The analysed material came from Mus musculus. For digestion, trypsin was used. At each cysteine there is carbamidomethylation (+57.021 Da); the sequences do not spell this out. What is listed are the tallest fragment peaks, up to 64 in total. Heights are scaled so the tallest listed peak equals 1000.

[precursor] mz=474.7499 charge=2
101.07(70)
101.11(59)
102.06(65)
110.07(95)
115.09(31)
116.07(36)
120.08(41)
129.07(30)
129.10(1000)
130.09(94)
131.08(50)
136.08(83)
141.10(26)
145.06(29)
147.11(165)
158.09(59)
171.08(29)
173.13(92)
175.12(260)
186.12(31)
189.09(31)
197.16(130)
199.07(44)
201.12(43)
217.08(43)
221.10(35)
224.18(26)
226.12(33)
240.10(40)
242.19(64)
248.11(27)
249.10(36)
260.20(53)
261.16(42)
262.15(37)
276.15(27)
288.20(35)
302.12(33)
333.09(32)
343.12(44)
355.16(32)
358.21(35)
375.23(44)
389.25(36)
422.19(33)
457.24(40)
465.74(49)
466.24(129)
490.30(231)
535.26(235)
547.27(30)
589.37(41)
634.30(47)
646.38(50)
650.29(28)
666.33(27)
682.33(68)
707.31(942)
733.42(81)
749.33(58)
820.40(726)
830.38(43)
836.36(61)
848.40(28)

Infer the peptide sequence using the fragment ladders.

Neutral precursor mass: 947.485 Da, from m/z 474.7499 at charge 2+.

y series, C-terminal residue first, counted from water plus a proton (19.018):
y1 175.12: +156.10 = R
y2 262.15: +87.03 = S
y3 375.23: +113.08 = L/I
y4 535.26: +160.03 = C(+57.02)
y5 650.29: +115.03 = D
y6 707.31: +57.02 = G
y7 820.40: +113.09 = L/I
Mass difference, last y ion to MH+: 128.09 = K

Record: peptide KLGDCISR, matched; mass 947.486 Da, calculated. The mass differences alone cannot distinguish L from I.

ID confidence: 99%
Explained peaks:
a1 101.11
y1-17 158.09
internal IS-28 173.13
y1 175.12
internal IS 201.12
b2-18 224.18
b2 242.19
y2 262.15
internal GDC 333.09
y3-17 358.21
y3 375.23
prec-17^2+ 466.24
y4 535.26
y5 650.29
y6 707.31
y7 820.40